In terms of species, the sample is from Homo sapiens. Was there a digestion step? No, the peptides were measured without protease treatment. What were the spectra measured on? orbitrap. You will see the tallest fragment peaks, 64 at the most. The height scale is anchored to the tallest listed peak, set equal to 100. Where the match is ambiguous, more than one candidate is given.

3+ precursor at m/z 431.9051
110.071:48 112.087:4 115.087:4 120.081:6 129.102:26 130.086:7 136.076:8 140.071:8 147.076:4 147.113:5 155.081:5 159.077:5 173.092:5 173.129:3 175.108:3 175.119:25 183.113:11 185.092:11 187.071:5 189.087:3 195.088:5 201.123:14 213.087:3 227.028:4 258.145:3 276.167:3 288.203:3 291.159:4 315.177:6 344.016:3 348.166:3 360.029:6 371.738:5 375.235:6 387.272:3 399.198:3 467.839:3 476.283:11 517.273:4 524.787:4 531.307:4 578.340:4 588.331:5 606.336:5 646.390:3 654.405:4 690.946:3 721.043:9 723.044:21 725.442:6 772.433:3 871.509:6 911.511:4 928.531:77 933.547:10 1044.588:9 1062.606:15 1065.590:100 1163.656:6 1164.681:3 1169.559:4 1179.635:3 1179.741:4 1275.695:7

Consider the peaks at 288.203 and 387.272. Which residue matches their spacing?
Observed 99.069, residue mass 99.068, matched to valine (V).

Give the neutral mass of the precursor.
Result 1292.693 Da; calc: (m/z − 1.00728) × 3.

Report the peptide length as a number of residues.
11 residues in total.

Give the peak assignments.
175.12 [y1], 288.20 [y2], 387.27 [y3], 371.74 [y6^2+], 871.51 [y7], 928.53 [y8], 1065.59 [y9], 654.41 [y5-NH3], 725.44 [y6-NH3], 911.51 [y8-NH3], 524.79 [y9-NH3^2+], 348.17 [b3-H2O], 201.12 [a2], 159.08 [int. GE-CO], 187.07 [int. GE], 195.09 [int. HG], 110.07 [immonium H], 112.09 [immonium R-NH3]

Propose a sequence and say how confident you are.
EVHGEAQRVLR
Reliability: firm

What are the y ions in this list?
y1, y2, y3, y6, y7, y8 and y9.

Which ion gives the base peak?
m/z 1065.590 represents y9, namely the last 9 residues (HGEAQRVLR), charge 1+.

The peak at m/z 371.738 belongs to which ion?
m/z: 371.738 | Ion: y6^2+ | Description: the last 6 residues (AQRVLR), charge 2+